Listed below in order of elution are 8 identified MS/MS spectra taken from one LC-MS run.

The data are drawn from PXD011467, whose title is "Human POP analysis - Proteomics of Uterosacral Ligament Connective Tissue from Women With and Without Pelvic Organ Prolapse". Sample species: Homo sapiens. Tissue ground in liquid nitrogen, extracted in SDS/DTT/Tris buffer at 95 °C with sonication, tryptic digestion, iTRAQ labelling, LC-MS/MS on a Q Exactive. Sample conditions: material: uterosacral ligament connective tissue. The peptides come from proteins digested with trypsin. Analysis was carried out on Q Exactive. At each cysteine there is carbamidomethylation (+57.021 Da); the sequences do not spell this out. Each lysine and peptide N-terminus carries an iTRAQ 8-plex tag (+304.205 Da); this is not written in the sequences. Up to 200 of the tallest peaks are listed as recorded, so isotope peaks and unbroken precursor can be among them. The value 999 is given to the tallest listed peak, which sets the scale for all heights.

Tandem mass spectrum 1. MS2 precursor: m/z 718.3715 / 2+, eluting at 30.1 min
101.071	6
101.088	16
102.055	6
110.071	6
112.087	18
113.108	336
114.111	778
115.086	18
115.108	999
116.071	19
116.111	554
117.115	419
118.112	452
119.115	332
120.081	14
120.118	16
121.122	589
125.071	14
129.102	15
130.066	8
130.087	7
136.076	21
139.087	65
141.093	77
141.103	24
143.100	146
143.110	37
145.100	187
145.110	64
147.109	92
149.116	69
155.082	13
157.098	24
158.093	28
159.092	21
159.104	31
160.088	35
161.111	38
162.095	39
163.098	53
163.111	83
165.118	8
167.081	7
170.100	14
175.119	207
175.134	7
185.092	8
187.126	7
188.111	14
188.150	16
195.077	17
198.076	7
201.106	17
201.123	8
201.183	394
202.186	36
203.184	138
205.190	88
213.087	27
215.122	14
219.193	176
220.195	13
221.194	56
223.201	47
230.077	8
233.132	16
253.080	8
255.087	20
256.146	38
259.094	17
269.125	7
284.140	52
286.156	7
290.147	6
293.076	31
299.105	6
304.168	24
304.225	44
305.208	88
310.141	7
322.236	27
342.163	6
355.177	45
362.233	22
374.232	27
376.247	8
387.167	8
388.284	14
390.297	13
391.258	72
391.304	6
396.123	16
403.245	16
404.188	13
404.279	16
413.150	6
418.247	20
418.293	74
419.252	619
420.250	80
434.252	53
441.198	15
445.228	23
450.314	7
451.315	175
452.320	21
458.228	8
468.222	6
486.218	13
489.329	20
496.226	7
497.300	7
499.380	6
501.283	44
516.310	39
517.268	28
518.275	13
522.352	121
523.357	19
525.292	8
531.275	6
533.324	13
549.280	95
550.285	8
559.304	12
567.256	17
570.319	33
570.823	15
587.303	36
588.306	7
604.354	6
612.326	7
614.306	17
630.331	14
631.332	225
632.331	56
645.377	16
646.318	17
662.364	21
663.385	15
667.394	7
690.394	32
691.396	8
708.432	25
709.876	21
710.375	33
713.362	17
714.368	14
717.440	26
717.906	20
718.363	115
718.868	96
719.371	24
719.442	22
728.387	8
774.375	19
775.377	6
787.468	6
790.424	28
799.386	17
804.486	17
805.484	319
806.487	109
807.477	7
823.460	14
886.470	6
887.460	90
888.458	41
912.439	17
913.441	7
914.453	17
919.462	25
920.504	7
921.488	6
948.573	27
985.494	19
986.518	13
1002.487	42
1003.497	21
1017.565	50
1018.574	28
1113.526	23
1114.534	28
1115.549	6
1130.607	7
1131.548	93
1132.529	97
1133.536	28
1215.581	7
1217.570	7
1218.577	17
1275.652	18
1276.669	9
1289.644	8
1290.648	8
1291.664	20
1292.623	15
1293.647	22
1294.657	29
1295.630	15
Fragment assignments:
* 115.108 = reporter
* 114.111 = reporter
* 121.122 = reporter
* 116.111 = reporter
* 118.112 = reporter
* 117.115 = reporter
* 113.108 = reporter
* 119.115 = reporter
* 175.119 = y1
* 549.280 = b2
* 887.460 = y7
* 434.252 = b1
* 1002.487 = y8
* 888.458 = y7+i
* 517.268 = y4
* 790.424 = b4
* 158.093 = y1-NH3
* 919.462 = b5
* 1003.497 = y8+i
* 662.364 = b3
* 774.375 = y6
* 112.087 = imm. R-NH3
* 646.318 = y5
* 120.118 = reporter
* 404.188 = y3
* 518.275 = y4+i
* 387.167 = y3-NH3
* 550.285 = b2+i
* 101.071 = imm. Q
* 531.275 = b2-H2O
* 290.147 = y2
* 775.377 = y6+i
* 102.055 = imm. E
Best hit: EDLQELNDR (prob. 90%)
Probably co-isolated: NPDPWAK, charge 2, m/z 718.41; its peaks: y1 451.315, b2 516.310, y2 522.352, b3 631.332, y3 708.432, b4 728.387, y4 805.484, y6 1017.565

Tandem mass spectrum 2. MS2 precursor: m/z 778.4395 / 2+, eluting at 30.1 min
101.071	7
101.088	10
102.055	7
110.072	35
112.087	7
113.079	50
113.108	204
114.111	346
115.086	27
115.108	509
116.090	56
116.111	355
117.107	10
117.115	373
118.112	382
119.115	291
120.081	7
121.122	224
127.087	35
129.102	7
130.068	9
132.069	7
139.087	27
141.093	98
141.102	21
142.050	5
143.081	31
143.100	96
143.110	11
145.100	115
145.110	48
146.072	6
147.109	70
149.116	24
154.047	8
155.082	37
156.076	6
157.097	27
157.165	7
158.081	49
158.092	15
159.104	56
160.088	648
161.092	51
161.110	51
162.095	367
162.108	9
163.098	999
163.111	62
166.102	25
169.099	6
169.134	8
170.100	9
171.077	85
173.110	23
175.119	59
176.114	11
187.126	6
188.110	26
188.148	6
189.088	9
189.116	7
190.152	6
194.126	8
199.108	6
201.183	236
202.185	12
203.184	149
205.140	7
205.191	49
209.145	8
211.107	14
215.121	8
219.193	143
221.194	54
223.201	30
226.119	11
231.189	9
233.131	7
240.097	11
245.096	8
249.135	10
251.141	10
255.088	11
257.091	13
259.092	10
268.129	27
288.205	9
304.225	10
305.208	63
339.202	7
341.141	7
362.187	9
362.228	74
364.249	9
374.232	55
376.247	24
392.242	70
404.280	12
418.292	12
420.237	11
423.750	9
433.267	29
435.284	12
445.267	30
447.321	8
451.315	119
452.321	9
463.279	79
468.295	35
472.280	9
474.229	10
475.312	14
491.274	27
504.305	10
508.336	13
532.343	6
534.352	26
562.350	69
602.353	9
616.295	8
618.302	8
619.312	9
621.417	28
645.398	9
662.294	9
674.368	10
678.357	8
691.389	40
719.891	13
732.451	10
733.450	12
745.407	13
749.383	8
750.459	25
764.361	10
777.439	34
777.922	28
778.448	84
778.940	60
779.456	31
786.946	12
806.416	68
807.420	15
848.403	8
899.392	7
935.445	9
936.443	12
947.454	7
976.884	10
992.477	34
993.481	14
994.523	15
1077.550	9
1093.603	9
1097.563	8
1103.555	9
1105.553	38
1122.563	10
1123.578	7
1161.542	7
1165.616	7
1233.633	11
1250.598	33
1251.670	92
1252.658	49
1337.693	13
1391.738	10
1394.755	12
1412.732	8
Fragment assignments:
* 115.108 = reporter
* 118.112 = reporter
* 117.115 = reporter
* 116.111 = reporter
* 114.111 = reporter
* 119.115 = reporter
* 121.122 = reporter
* 113.108 = reporter
* 451.315 = y1
* 463.279 = b2
* 392.242 = b1
* 562.350 = b3
* 806.416 = b5
* 305.208 = intact tag
* 691.389 = b4
* 1105.553 = b8
* 992.477 = b7
* 445.267 = b2-H2O
* 621.417 = y3
* 534.352 = a3
* 750.459 = y4
* 807.420 = b5+i
* 994.523 = y6
* 993.481 = b7+i
* 435.284 = a2
* 117.107 = reporter
* 732.451 = y4-H2O
* 935.445 = b6
* 452.321 = y1+i
* 364.249 = a1
* 1093.603 = y7
* 102.055 = imm. E
Best hit: SAVEDEGLK (prob. 90%)

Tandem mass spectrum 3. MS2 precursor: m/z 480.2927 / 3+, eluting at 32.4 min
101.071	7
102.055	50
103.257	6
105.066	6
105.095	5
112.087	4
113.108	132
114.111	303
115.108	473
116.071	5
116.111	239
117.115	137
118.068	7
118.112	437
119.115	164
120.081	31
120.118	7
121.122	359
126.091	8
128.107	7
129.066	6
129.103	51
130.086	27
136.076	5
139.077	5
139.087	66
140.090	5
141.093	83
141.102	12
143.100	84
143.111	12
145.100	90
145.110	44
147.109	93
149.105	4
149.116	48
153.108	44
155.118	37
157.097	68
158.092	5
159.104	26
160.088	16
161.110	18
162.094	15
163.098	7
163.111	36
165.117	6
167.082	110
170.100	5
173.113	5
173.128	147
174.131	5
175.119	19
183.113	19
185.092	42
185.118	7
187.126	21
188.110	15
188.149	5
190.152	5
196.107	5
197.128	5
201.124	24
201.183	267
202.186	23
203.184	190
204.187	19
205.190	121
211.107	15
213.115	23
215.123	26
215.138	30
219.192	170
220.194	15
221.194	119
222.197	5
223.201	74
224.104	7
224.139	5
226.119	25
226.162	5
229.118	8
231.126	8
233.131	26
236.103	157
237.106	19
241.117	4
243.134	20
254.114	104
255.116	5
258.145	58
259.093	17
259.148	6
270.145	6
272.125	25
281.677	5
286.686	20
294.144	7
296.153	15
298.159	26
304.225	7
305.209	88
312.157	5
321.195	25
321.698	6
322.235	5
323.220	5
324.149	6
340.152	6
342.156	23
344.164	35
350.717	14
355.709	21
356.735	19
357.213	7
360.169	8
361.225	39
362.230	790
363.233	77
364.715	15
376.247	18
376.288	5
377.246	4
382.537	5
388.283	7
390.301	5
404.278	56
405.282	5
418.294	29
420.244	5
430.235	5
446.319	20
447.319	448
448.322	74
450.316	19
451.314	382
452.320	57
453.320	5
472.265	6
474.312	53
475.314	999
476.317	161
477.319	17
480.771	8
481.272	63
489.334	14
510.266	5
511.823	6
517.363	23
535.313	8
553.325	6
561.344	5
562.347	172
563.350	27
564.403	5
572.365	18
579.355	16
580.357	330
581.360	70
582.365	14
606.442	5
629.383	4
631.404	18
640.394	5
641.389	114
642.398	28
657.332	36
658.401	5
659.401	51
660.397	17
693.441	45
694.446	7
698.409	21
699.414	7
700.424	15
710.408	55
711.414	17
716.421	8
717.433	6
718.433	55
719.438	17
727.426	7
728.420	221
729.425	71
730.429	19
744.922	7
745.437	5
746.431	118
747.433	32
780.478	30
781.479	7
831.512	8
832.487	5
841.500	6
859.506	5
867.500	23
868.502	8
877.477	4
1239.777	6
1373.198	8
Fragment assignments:
* 475.314 = b2
* 362.230 = b1
* 115.108 = reporter
* 447.319 = a2
* 118.112 = reporter
* 451.314 = y1
* 121.122 = reporter
* 580.357 = y2
* 114.111 = reporter
* 116.111 = reporter
* 728.420 = b5-H2O
* 562.347 = y2-H2O
* 119.115 = reporter
* 476.317 = b2+i
* 173.128 = internal-SI-CO
* 117.115 = reporter
* 113.108 = reporter
* 746.431 = b5
* 641.389 = b4-H2O
* 167.082 = internal-PS-H2O
* 305.209 = intact tag
* 363.233 = b1+i
* 448.322 = a2+i
* 729.425 = b5-H2O+i
* 581.360 = y2+i
* 157.097 = internal-PS-CO
* 452.320 = y1+i
* 718.433 = a5
* 659.401 = b4
* 102.055 = imm. E
* 693.441 = y3
* 185.092 = internal-PS
* 747.433 = b5+i
* 215.138 = internal-IE-CO
* 780.478 = y4
* 642.398 = b4-H2O+i
* 563.350 = y2-H2O+i
* 201.124 = internal-SI
* 867.500 = y5
* 243.134 = internal-IE
* 183.113 = internal-SI-H2O
* 730.429 = b5-H2O+2i
* 631.404 = a4
* 572.365 = b3
* 719.438 = a5+i
* 477.319 = b2+2i
* 582.365 = y2+2i
* 831.512 = a6
* 868.502 = y5+i
* 694.446 = y3+i
* 120.118 = reporter
* 781.479 = y4+i
* 841.500 = b6-H2O
* 226.162 = y1^2
* 281.677 = y2-H2O^2
* 174.131 = internal-SI-CO+i
* 453.320 = y1+2i
* 859.506 = b6
Best hit: GLPSSIEK (prob. 99%)

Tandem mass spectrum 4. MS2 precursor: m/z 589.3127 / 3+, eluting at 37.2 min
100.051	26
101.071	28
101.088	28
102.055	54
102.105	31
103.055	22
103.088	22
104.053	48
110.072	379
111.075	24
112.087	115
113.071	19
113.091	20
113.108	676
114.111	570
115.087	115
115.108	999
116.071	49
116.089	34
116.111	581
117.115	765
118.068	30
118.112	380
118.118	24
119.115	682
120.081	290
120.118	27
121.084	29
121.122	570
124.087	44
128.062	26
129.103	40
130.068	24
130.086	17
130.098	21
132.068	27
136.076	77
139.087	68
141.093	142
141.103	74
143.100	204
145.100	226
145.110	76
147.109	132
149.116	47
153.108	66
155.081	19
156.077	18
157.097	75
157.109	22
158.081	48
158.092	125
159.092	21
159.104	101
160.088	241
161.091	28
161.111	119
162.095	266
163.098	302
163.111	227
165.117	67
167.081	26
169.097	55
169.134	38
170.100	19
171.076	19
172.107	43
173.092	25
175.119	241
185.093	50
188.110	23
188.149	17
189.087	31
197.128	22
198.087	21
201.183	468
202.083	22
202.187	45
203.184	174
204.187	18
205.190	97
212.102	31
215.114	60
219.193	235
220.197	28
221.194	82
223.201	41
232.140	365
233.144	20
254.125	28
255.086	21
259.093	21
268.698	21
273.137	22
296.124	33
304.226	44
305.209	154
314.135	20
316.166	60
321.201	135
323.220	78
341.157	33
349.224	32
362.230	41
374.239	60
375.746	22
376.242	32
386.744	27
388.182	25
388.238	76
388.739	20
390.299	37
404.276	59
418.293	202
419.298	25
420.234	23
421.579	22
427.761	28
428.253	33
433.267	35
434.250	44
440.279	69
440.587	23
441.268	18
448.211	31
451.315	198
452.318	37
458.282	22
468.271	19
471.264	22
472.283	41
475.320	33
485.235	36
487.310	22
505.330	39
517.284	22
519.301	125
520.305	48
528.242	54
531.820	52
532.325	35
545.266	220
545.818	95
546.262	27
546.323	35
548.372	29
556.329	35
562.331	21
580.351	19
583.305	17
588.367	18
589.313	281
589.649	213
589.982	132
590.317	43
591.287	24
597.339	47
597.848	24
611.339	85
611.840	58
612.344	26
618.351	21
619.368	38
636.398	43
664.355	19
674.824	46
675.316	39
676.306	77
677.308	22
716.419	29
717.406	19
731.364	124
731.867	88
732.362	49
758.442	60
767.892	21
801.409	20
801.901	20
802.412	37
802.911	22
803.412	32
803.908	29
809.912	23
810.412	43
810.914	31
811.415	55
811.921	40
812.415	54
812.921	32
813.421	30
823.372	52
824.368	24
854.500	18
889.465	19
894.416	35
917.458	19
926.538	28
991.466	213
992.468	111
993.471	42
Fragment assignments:
* 115.108 = reporter
* 117.115 = reporter
* 119.115 = reporter
* 113.108 = reporter
* 116.111 = reporter
* 121.122 = reporter
* 114.111 = reporter
* 118.112 = reporter
* 232.140 = y2
* 589.313 = prec^3
* 175.119 = y1
* 545.266 = y5
* 991.466 = y9
* 589.649 = prec^3+i
* 418.293 = b1
* 589.982 = prec^3+2i
* 158.092 = y1-NH3
* 112.087 = imm. R-NH3
* 992.468 = y9+i
* 545.818 = b7^2
* 611.339 = b8^2
* 676.306 = y6
* 388.238 = b4^2
* 758.442 = b4-NH3
* 215.114 = y2-NH3
* 316.166 = internal-PAF
* 611.840 = b8^2+i
* 102.055 = imm. E
* 528.242 = y5-NH3
* 823.372 = y7
* 104.053 = imm. M
* 674.824 = y12^2
* 590.317 = prec^3+3i
* 993.471 = y9+2i
* 472.283 = b6^2
* 505.330 = b2
* 619.368 = b3
* 390.299 = a1
* 546.323 = b7^2+i
* 894.416 = y8
* 296.124 = internal-PSE-H2O
* 428.253 = b5-NH3^2
* 448.211 = y4
* 926.538 = b6-NH3
* 427.761 = b5-H2O^2
* 120.118 = reporter
* 612.344 = b8^2+2i
* 419.298 = b1+i
* 118.118 = reporter
* 487.310 = b2-H2O
* 273.137 = y5^2
* 157.109 = y1-H2O
* 677.308 = y6+i
* 767.892 = b11^2
* 113.091 = imm. R-NH3+i
* 314.135 = internal-PSE
* 388.739 = b4^2+i
* 233.144 = y2+i
* 854.500 = b5-H2O
* 583.305 = prec-H2O^3
Best hit: LSNRPAFMPSEGR (prob. 99%)

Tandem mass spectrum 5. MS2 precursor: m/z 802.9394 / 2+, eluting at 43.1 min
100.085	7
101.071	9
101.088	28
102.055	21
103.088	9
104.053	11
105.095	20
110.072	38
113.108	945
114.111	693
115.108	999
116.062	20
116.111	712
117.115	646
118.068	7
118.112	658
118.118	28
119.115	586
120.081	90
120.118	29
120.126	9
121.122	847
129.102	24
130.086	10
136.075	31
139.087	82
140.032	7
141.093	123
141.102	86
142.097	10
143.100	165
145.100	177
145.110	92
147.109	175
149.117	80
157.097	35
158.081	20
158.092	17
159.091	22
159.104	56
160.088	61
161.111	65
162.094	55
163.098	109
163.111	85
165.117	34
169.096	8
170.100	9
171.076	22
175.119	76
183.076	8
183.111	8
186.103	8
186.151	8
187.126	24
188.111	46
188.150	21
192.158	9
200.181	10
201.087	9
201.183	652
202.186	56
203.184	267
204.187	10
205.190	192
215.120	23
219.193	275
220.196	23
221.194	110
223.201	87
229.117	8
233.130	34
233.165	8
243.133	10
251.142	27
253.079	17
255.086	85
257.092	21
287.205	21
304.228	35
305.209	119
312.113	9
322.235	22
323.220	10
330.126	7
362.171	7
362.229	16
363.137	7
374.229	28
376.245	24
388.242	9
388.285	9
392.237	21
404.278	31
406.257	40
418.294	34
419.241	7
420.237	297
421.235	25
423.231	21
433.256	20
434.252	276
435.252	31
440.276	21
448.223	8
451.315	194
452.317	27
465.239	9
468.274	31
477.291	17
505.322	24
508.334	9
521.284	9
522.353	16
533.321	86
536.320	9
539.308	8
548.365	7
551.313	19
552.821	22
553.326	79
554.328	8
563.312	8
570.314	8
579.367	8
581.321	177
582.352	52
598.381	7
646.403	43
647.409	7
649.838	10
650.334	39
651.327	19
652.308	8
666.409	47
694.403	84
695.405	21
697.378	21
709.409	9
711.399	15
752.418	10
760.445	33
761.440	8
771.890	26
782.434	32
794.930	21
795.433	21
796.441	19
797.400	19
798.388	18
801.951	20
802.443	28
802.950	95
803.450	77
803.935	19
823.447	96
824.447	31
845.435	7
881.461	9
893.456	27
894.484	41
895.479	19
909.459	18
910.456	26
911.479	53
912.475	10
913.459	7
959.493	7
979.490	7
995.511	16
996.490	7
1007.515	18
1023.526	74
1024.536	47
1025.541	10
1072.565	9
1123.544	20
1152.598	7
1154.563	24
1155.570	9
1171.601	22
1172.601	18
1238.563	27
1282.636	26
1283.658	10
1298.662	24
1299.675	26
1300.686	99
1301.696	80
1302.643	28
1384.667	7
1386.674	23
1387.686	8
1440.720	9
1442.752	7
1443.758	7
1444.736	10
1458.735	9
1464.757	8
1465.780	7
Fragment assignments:
* 115.108 = reporter
* 113.108 = reporter
* 121.122 = reporter
* 116.111 = reporter
* 114.111 = reporter
* 118.112 = reporter
* 117.115 = reporter
* 119.115 = reporter
* 434.252 = b1
* 451.315 = y1
* 581.321 = b2
* 305.209 = intact tag
* 823.447 = b4
* 694.403 = b3
* 553.326 = a2
* 1023.526 = b6
* 911.479 = y5
* 582.352 = y2
* 666.409 = a3
* 1024.536 = b6+i
* 894.484 = b5
* 406.257 = a1
* 782.434 = y4
* 435.252 = b1+i
* 824.447 = b4+i
* 120.118 = reporter
* 118.118 = reporter
* 452.317 = y1+i
* 1154.563 = b7
* 695.405 = b3+i
* 102.055 = imm. E
* 895.479 = b5+i
* 711.399 = y3
* 104.053 = imm. M
* 912.475 = y5+i
* 1025.541 = b6+2i
* 1155.570 = b7+i
* 554.328 = a2+i
* 563.312 = b2-H2O
Best hit: EFIEAEMK (prob. 99%)

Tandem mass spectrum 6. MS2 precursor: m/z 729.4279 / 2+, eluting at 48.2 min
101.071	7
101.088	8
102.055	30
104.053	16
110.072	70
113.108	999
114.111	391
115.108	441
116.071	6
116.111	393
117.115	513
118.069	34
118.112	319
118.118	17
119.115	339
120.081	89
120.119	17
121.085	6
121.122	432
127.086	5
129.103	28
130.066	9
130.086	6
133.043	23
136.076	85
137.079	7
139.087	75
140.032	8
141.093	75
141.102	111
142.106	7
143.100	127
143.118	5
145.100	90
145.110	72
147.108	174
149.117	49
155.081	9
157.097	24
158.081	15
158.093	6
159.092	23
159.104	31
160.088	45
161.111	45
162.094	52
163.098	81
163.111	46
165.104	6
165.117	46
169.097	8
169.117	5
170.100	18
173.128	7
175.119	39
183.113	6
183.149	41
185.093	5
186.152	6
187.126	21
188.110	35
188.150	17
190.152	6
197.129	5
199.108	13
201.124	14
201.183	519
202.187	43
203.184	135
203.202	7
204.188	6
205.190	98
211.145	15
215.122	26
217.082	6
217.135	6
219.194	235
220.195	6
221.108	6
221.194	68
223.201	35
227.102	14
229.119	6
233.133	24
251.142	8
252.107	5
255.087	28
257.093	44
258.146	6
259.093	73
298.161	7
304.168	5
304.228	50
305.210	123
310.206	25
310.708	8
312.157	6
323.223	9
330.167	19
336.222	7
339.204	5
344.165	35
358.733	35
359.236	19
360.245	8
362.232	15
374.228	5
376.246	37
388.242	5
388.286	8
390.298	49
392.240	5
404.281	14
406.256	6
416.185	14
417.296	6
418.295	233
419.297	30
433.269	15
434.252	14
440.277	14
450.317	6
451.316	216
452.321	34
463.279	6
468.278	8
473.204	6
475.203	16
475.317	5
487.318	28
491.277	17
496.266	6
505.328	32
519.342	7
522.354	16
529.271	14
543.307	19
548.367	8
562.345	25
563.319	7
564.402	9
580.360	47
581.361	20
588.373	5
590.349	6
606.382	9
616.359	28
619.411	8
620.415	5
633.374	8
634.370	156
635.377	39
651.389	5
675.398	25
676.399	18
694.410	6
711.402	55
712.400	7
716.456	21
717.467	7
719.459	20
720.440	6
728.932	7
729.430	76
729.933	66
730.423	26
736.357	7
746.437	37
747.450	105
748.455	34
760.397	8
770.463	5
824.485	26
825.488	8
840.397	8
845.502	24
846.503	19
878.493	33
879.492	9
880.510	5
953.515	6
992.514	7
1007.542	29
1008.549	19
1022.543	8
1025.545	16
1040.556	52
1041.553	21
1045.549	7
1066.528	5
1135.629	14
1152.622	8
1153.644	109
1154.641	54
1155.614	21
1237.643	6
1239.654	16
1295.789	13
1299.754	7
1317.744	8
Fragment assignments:
* 113.108 = reporter
* 117.115 = reporter
* 115.108 = reporter
* 121.122 = reporter
* 116.111 = reporter
* 114.111 = reporter
* 119.115 = reporter
* 118.112 = reporter
* 418.295 = b1
* 451.316 = y1
* 634.370 = b3
* 305.210 = intact tag
* 747.450 = b4
* 729.430 = prec^2
* 729.933 = prec^2+i
* 711.402 = y3
* 1040.556 = y6
* 390.298 = a1
* 580.360 = y2
* 635.377 = b3+i
* 748.455 = b4+i
* 452.321 = y1+i
* 878.493 = b5
* 505.328 = b2
* 419.297 = b1+i
* 102.055 = imm. E
* 1007.542 = b6
* 616.359 = b3-H2O
* 487.318 = b2-H2O
* 824.485 = y4
* 562.345 = y2-H2O
* 1041.553 = y6+i
* 581.361 = y2+i
* 719.459 = a4
* 1008.549 = b6+i
* 330.167 = internal-SEI
* 120.119 = reporter
* 118.118 = reporter
* 104.053 = imm. M
* 606.382 = a3
* 879.492 = b5+i
* 825.488 = y4+i
* 1022.543 = y6-H2O
* 712.400 = y3+i
* 953.515 = y5
* 312.157 = internal-SEI-H2O
Best hit: LSEIMEK (prob. 98%)

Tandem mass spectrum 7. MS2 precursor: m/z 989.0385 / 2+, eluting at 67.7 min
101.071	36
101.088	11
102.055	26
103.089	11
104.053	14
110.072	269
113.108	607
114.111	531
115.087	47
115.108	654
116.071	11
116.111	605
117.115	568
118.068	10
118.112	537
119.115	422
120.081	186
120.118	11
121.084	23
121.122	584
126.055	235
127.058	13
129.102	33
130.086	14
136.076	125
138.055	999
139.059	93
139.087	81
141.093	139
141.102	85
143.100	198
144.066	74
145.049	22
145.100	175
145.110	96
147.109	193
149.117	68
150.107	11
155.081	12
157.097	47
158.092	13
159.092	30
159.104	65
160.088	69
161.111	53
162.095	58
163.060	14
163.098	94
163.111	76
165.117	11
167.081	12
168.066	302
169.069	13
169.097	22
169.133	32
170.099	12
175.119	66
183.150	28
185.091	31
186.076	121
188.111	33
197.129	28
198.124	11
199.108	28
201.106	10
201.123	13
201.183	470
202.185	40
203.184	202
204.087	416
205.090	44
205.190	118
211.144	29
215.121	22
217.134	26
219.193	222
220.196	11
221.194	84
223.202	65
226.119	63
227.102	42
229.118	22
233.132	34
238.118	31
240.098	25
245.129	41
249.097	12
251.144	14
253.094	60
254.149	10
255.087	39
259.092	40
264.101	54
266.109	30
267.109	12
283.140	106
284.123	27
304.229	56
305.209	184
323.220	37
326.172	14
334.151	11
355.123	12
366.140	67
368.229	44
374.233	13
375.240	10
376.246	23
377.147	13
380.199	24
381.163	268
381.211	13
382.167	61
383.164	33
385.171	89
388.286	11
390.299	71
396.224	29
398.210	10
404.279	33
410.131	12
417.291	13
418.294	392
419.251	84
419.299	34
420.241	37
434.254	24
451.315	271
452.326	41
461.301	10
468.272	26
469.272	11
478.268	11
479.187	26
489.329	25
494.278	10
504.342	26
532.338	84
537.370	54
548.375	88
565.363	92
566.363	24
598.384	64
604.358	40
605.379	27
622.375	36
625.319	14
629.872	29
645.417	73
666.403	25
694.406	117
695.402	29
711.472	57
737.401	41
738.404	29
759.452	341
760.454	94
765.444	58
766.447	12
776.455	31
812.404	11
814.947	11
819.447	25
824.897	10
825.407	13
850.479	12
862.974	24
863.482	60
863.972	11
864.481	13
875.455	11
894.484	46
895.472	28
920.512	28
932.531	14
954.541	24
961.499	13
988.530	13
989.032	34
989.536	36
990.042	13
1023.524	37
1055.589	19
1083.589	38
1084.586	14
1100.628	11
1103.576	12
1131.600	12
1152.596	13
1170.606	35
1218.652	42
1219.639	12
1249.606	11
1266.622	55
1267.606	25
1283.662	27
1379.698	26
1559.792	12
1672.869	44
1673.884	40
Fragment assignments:
* 115.108 = reporter
* 113.108 = reporter
* 116.111 = reporter
* 121.122 = reporter
* 117.115 = reporter
* 118.112 = reporter
* 114.111 = reporter
* 119.115 = reporter
* 418.294 = b1
* 451.315 = y1
* 305.209 = intact tag
* 694.406 = b3
* 565.363 = b2
* 390.299 = a1
* 598.384 = y2
* 765.444 = b4
* 711.472 = y3
* 1266.622 = b8
* 537.370 = a2
* 894.484 = b5
* 1083.589 = y6
* 1023.524 = b6
* 101.071 = imm. Q
* 419.299 = b1+i
* 1283.662 = y8
* 1379.698 = b9
* 102.055 = imm. E
* 666.403 = a3
* 566.363 = b2+i
* 954.541 = y5
* 1084.586 = y6+i
* 766.447 = b4+i
* 1559.792 = y10
* 120.118 = reporter
* 1249.606 = b8-NH3
Best hit: LFEAEEQDLFK (prob. 90%)

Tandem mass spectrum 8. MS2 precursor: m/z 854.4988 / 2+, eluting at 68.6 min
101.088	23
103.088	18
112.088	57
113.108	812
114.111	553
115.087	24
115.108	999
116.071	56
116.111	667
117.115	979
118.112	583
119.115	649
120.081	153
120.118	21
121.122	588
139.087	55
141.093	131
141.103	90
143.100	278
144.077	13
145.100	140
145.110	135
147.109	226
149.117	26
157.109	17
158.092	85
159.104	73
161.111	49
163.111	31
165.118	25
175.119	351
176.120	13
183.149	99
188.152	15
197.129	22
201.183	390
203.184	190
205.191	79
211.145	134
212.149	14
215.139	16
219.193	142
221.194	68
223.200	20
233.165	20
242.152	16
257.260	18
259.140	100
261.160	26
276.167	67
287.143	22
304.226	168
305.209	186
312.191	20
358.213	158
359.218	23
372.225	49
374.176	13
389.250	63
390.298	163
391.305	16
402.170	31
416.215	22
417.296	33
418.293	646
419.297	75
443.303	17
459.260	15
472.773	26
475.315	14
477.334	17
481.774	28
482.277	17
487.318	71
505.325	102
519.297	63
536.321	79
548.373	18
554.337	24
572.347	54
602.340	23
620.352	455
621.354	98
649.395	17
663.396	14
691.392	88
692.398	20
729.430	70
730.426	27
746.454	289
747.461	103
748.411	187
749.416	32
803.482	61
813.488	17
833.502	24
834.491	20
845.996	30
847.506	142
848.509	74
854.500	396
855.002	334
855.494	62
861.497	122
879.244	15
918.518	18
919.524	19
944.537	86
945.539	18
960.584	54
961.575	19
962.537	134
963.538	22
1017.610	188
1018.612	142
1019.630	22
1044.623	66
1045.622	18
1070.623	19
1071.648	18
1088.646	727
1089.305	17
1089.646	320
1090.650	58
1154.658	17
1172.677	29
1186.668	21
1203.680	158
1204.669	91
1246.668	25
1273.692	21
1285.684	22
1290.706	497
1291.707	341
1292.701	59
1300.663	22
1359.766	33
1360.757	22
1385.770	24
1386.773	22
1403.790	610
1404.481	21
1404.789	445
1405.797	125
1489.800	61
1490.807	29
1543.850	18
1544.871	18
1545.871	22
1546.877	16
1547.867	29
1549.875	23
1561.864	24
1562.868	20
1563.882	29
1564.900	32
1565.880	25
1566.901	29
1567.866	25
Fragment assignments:
* 115.108 = reporter
* 117.115 = reporter
* 113.108 = reporter
* 1088.646 = y10
* 116.111 = reporter
* 119.115 = reporter
* 418.293 = b1
* 121.122 = reporter
* 118.112 = reporter
* 114.111 = reporter
* 1290.706 = y12
* 620.352 = b3
* 854.500 = prec^2
* 175.119 = y1
* 1291.707 = y12+i
* 855.002 = prec^2+i
* 1089.646 = y10+i
* 746.454 = y6
* 1017.610 = y9
* 748.411 = b5
* 390.298 = a1
* 358.213 = internal-PLF
* 1203.680 = y11
* 847.506 = y7
* 1018.612 = y9+i
* 211.145 = internal-PL
* 962.537 = b7
* 861.497 = b6
* 747.461 = y6+i
* 505.325 = b2
* 259.140 = y2-NH3
* 183.149 = internal-PL-CO
* 621.354 = b3+i
* 691.392 = b4
* 944.537 = b7-H2O
* 158.092 = y1-NH3
* 536.321 = y4
* 419.297 = b1+i
* 848.509 = y7+i
* 487.318 = b2-H2O
* 729.430 = y6-NH3
* 276.167 = y2
* 519.297 = y4-NH3
* 389.250 = y3
* 1292.701 = y12+2i
* 1090.650 = y10+2i
* 112.088 = imm. R-NH3
* 960.584 = y8
* 572.347 = internal-PLFLT
* 372.225 = y3-NH3
* 749.416 = b5+i
* 845.996 = prec-NH3^2
* 1172.677 = b9
* 261.160 = internal-LF
* 833.502 = a6
* 602.340 = y11^2
* 359.218 = internal-PLF+i
* 963.538 = b7+i
* 197.129 = internal-IT-H2O
* 120.118 = reporter
* 1273.692 = y12-NH3
* 692.398 = b4+i
* 233.165 = internal-LF-CO
* 312.191 = internal-ITP
* 1070.623 = y10-H2O
* 945.539 = b7-H2O+i
* 477.334 = a2
* 1154.658 = b9-H2O
* 649.395 = y5
* 157.109 = y1-H2O
* 215.139 = internal-IT
* 459.260 = internal-TPLF
* 663.396 = a4
* 212.149 = internal-PL+i
Best hit: LSDAGITPLFLTR (prob. 99%)